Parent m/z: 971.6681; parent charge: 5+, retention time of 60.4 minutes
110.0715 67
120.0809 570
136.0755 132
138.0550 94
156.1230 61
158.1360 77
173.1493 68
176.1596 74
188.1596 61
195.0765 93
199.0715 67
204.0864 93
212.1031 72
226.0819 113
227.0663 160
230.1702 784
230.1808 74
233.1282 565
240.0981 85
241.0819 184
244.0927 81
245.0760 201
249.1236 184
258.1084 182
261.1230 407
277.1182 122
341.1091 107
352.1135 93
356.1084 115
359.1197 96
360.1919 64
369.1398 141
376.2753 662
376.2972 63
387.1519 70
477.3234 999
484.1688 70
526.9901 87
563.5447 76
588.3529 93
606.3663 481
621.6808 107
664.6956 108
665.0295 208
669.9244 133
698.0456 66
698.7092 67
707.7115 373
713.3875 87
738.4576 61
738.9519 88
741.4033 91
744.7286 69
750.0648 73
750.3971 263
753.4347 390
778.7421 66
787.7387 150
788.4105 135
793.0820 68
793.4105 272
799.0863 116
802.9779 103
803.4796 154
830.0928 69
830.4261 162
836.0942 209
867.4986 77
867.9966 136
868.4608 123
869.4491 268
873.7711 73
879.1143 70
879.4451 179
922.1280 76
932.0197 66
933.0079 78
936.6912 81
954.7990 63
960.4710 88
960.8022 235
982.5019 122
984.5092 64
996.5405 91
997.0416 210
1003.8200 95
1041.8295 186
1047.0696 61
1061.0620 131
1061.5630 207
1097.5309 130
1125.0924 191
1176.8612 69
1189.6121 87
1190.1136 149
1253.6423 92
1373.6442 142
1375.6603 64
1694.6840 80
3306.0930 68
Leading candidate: (tmt)-QK(tmt)HK(tmt)EHEEEEEQEQEEDENPYVFEDNDFETK(tmt)
Match confidence: near certain
Other possibilities: none
Monoisotopic mass: 4853.2876 Da; Mass error: +3.4 ppm; Matched intensity: 74%; Bonds covered: 21 of 30; From protein: p54 protein (p54, O49927); Protein's organism: Pisum sativum
Assignments:
- 110.0715: immonium H
- 120.0809: immonium F
- 136.0755: immonium Y
- 212.1031: int NP
- 226.0819: int EN-H2O
- 227.0663: int ED-H2O
- 230.1702: tag ion
- 233.1282: int PY-CO
- 240.0981: int EQ-H2O
- 244.0927: int EN
- 245.0760: int ED
- 249.1236: int FE-CO
- 258.1084: int EQ
- 261.1230: int PY
- 277.1182: int FE
- 341.1091: int DEN-H2O
- 359.1197: int DEN
- 360.1919: int PYV
- 369.1398: int EEQ-H2O
- 376.2753: y1
- 387.1519: int EEQ
- 477.3234: y2
- 588.3529: y3-H2O
- 606.3663: y3
- 621.6808: b9(3+)
- 664.6956: b10(3+)
- 665.0295: b10(3+) M+1
- 669.9244: b5(2+)
- 707.7115: b11(3+)
- 738.4576: b6(2+)
- 750.3971: b12(3+)
- 753.4347: y4
- 793.4105: b13(3+)
- 802.9779: b7(2+)
- 803.4796: b7(2+) M+1
- 836.0942: b14(3+)
- 867.4986: b8(2+)
- 867.9966: b8(2+) M+1
- 868.4608: y5
- 879.1143: b15(3+)
- 879.4451: b15(3+) M+1
- 922.1280: b16(3+)
- 932.0197: b9(2+)
- 960.4710: b17(3+)
- 960.8022: b17(3+) M+1
- 982.5019: y6
- 996.5405: b10(2+)
- 997.0416: b10(2+) M+1
- 1061.0620: b11(2+)
- 1061.5630: b11(2+) M+1
- 1097.5309: y7
- 1125.0924: b12(2+)
- 1189.6121: b13(2+)
- 1190.1136: b13(2+) M+1
- 1253.6423: b14(2+)
- 1373.6442: y9

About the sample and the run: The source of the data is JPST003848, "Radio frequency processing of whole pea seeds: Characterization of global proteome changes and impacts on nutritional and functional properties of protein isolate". The sample material stems from Lathyrus oleraceus subsp. oleraceus. Recorded for this sample: material: seed protein isolate. Enzymatic digestion was performed using trypsin. Spectra were recorded on Q Exactive using HCD fragmentation.